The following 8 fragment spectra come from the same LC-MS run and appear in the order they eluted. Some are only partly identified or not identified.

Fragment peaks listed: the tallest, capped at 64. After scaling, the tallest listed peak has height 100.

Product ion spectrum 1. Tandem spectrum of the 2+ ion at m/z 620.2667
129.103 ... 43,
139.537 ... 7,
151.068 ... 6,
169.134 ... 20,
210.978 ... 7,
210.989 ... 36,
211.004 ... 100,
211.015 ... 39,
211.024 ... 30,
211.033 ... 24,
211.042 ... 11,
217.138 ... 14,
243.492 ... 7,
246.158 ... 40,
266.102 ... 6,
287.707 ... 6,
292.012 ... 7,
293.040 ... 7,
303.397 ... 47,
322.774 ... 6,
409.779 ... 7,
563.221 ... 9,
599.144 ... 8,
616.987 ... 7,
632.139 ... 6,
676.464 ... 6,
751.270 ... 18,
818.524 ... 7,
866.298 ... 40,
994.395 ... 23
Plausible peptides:
- LMKDC(cam)DDDAR selected as M+1 (prob. 99%)
Modified residues: carbamidomethylation on C5 | Calculated mass: 1237.5067 Da | Explained intensity: 24% | Protein's organism: Drosophila melanogaster | Observed mass: 1238.519 Da (M+1 peak) | Order not shown by the fragments: C5-D8, A9-R10
Fragment annotation:
  246.158 y2
  751.270 y6
  866.298 y7
  994.395 y8
  563.221 y9(2+)
  217.138 a2

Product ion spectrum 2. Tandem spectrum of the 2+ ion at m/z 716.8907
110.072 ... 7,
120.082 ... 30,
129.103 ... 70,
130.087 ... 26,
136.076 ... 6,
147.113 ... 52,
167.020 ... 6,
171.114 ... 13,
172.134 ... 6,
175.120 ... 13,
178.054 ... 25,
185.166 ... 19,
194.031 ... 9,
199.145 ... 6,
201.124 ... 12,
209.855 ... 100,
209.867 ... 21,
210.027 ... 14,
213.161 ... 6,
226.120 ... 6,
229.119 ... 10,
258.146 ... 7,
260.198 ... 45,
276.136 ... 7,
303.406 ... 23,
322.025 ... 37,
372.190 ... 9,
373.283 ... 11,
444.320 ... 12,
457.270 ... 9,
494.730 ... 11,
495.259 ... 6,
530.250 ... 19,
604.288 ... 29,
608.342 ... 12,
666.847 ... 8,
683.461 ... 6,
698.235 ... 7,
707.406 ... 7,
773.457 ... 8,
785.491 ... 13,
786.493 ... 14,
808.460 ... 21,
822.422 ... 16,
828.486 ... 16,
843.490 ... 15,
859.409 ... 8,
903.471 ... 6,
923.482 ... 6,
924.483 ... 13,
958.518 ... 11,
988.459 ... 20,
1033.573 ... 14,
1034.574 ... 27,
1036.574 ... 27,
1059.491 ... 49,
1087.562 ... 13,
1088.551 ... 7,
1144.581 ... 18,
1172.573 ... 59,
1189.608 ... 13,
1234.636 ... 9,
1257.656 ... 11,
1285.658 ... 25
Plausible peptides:
- FQGRDPSAEALLK selected as M+1 (prob. 99%)
Modified residues: none | Calculated mass: 1430.7518 Da | Explained intensity: 45% | Protein's organism: Drosophila melanogaster | Observed mass: 1431.767 Da (M+1 peak) | Order not shown by the fragments: F1-Q2, G3-D5, P6-A8
Fragment annotation:
  147.113 y1
  260.198 y2
  373.283 y3
  444.320 y4
  828.486 y8
  276.136 b2
  604.288 b5
  859.409 b8
  988.459 b9
  494.730 b9(2+)
  1059.491 b10
  530.250 b10(2+)
  1172.573 b11
  1285.658 b12
  129.103 y1-H2O
  130.087 y1-NH3
  1144.581 a11
  1257.656 a12
  120.082 imm. F

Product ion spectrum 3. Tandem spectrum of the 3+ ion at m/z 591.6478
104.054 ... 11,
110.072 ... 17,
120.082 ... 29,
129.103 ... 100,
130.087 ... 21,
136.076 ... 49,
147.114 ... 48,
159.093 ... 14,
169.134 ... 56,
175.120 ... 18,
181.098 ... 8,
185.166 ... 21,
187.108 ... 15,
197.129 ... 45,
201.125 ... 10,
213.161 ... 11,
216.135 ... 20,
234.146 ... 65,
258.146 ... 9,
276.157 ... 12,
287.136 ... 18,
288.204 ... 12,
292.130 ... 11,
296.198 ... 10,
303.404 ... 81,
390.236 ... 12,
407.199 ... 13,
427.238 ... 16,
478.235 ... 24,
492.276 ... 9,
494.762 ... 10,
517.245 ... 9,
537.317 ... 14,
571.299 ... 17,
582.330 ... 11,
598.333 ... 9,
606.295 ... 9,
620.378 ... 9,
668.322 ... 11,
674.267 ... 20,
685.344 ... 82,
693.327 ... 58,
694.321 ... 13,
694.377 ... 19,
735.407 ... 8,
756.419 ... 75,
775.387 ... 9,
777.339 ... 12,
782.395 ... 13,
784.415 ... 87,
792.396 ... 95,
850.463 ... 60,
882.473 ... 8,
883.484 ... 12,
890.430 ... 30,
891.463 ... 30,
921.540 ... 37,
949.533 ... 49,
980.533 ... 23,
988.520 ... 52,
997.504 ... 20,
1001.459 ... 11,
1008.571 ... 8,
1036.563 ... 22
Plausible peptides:
- WLRDNVPVVSQAMEK selected as M+1 (prob. 99%)
Modified residues: none | Calculated mass: 1770.9087 Da | Explained intensity: 48% | Protein's organism: Drosophila melanogaster | Observed mass: 1771.922 Da (M+1 peak) | Order not shown by the fragments: W1-D4
Fragment annotation:
  147.114 y1
  276.157 y2
  407.199 y3
  478.235 y4
  606.295 y5
  693.327 y6
  792.396 y7
  891.463 y8
  988.520 y9
  494.762 y9(2+)
  571.299 b4
  685.344 b5
  784.415 b6
  980.533 b8
  129.103 y1-H2O
  130.087 y1-NH3
  258.146 y2-H2O
  668.322 b5-NH3
  756.419 a6
  287.136 internal SQA
  296.198 internal VPV
  582.330 internal PVVSQA
  104.054 imm. M
  159.093 imm. W

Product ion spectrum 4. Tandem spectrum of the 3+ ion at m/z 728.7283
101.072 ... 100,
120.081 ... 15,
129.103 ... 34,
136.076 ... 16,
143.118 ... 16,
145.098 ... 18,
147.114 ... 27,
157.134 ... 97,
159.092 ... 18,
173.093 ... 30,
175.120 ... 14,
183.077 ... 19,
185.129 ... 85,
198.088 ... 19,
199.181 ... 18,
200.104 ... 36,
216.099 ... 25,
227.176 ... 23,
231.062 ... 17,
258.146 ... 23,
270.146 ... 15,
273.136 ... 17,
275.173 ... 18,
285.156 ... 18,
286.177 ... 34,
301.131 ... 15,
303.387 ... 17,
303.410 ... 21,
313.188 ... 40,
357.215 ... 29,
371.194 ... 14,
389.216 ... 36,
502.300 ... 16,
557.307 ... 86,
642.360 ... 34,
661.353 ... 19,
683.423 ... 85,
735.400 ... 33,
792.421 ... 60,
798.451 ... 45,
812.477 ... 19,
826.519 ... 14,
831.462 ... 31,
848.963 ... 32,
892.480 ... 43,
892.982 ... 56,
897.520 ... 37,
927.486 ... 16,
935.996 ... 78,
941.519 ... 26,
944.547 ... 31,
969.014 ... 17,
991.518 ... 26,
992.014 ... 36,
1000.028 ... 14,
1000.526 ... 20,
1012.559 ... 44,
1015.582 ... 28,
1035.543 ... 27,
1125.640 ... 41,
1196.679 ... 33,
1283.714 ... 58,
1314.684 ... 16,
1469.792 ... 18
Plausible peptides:
- IAQSSINWSALAERVPANQK selected as M+1 (prob. 99%)
Modified residues: none | Calculated mass: 2182.1495 Da | Explained intensity: 67% | Protein's organism: Drosophila melanogaster | Observed mass: 2183.163 Da (M+1 peak) | Order not shown by the fragments: R14-V15, P16-A17
Fragment annotation:
  147.114 y1
  275.173 y2
  389.216 y3
  557.307 y5
  812.477 y7
  941.519 y8
  1012.559 y9
  1125.640 y10
  1196.679 y11
  1283.714 y12
  642.360 y12(2+)
  1469.792 y13
  735.400 y13(2+)
  792.421 y14(2+)
  848.963 y15(2+)
  892.480 y16(2+)
  935.996 y17(2+)
  1000.028 y18(2+)
  1035.543 y19(2+)
  185.129 b2
  313.188 b3
  129.103 y1-H2O
  258.146 y2-NH3
  927.486 y17-NH3(2+)
  991.518 y18-NH3(2+)
  157.134 a2
  198.088 internal QS-H2O
  200.104 internal AQ
  216.099 internal QS
  273.136 internal NW-CO
  301.131 internal NW
  101.072 imm. Q
  159.092 imm. W
  892.982 y16(2+) M+1
  992.014 y18-NH3(2+) M+1
  1000.526 y18(2+) M+1

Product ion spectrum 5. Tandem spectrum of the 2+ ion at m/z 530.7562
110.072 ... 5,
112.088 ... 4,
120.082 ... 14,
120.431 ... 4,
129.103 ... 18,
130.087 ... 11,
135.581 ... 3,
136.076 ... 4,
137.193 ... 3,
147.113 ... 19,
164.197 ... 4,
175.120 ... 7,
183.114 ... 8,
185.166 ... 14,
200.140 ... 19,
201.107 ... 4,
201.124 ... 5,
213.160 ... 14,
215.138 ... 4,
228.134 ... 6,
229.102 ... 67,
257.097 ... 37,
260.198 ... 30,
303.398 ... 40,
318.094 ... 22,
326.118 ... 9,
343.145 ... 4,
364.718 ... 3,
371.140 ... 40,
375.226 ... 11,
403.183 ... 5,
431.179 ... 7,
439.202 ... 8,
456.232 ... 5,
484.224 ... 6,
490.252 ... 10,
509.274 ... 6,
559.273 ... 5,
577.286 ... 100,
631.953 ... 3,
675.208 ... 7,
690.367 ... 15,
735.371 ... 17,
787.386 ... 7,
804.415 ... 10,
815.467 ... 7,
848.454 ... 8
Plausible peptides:
- C(pyrocam)LNISDDLK (prob. 75%)
Observed mass: 1059.498 Da
Fragment annotation:
  147.113 y1
  260.198 y2
  375.226 y3
  490.252 y4
  577.286 y5
  690.367 y6
  804.415 y7
  257.097 b2
  371.140 b3
  484.224 b4
  129.103 y1-H2O
  130.087 y1-NH3
  559.273 y5-H2O
  787.386 y7-NH3
  229.102 a2
  343.145 a3
  456.232 a4
  183.114 internal IS-H2O
  200.140 internal LN-CO
  201.124 internal IS
  228.134 internal LN
  318.094 internal SDD
  431.179 internal ISDD

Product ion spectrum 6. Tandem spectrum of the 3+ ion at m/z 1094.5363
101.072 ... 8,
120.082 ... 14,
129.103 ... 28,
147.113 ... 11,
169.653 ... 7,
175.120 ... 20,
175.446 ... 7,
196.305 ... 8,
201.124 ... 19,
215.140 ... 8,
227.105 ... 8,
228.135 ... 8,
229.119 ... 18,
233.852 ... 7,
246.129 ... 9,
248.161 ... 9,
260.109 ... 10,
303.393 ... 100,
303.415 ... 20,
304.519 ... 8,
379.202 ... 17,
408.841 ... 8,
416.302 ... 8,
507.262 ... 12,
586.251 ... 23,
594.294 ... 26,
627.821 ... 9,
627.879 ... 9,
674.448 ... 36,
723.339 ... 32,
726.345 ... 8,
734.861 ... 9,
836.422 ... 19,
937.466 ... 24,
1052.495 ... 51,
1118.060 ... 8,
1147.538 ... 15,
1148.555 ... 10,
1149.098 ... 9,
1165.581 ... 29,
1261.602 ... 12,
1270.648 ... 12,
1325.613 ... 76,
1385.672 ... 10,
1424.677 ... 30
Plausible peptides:
- LDNNEPLKQFADTLEQVC(cam)IDTIESGAMTK selected as M+1 (prob. 99%)
Modified residues: carbamidomethylation on C18 | Calculated mass: 3279.5639 Da | Explained intensity: 63% | Observed mass: 3280.587 Da (M+1 peak) | Order not shown by the fragments: L1-D2, N3-E5, P6-A11, T13-Q16, G25-A26
Fragment annotation:
  147.113 y1
  248.161 y2
  379.202 y3
  507.262 y5
  594.294 y6
  723.339 y7
  836.422 y8
  937.466 y9
  1052.495 y10
  1165.581 y11
  1325.613 y12
  1424.677 y13
  229.119 b2
  586.251 b5
  1270.648 b11
  1385.672 b12
  129.103 y1-H2O
  1148.555 y11-NH3
  734.861 b13-H2O(2+)
  201.124 a2
  215.140 internal TL
  227.105 internal EP
  228.135 internal QV
  260.109 internal VC(cam)
  101.072 imm. Q
  120.082 imm. F

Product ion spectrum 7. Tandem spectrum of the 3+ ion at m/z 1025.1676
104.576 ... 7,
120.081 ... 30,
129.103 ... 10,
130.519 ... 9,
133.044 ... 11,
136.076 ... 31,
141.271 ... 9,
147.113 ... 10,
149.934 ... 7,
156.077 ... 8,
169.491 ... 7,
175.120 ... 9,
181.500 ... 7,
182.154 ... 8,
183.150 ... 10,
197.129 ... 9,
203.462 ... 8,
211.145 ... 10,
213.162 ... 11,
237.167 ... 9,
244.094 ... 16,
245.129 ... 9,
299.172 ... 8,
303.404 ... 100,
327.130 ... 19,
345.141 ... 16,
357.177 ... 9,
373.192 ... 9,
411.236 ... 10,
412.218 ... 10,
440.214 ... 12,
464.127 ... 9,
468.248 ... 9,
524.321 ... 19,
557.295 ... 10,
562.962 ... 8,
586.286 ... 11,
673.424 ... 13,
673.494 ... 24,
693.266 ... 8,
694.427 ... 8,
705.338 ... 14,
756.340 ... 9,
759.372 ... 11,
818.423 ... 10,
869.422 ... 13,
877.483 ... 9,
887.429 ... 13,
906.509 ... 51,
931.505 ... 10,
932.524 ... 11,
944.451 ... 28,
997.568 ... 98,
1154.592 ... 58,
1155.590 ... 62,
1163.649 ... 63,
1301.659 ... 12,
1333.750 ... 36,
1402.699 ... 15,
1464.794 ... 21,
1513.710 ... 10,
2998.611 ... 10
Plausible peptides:
- VIC(cam)FGQLLGMC(cam)DYITFPLGQAGYSAYK selected as M+1 (prob. 99%)
Modified residues: carbamidomethylation on C3 and carbamidomethylation on C11 | Calculated mass: 3071.4595 Da | Explained intensity: 34% | Protein's organism: Drosophila melanogaster | Observed mass: 3072.481 Da (M+1 peak) | Order not shown by the fragments: V1-I2, F4-Q6, G9-I14, P17-L18, A21-Y23, S24-Y26
Fragment annotation:
  147.113 y1
  468.248 y4
  759.372 y7
  887.429 y8
  944.451 y9
  1154.592 y11
  1301.659 y12
  1402.699 y13
  213.162 b2
  373.192 b3
  705.338 b6
  818.423 b7
  931.505 b8
  129.103 y1-H2O
  869.422 y8-H2O
  299.172 internal GQL
  464.127 internal GMC(cam)D
  120.081 imm. F
  133.044 imm. C(cam)
  136.076 imm. Y
  1155.590 y11 M+1

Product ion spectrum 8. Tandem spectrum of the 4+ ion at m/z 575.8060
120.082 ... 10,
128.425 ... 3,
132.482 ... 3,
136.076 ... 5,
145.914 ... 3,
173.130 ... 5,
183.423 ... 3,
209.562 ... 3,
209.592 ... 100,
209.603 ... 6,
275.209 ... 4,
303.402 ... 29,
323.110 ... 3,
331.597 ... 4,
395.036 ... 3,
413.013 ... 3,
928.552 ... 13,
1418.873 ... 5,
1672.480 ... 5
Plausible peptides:
- NYFIDEIESIFPGLSLADKK selected as M+1 (prob. 50%)
Observed mass: 2299.195 Da (M+1 peak)
Fragment annotation:
  275.209 y2
  928.552 y9
  120.082 imm. F
  136.076 imm. Y

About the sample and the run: Sampled organism(s): Drosophila melanogaster. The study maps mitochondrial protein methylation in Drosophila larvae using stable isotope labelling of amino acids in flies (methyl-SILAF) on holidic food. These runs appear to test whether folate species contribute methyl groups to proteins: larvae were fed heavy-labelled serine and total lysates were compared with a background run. Enzymatic digestion was performed using trypsin. Frag. method: HCD.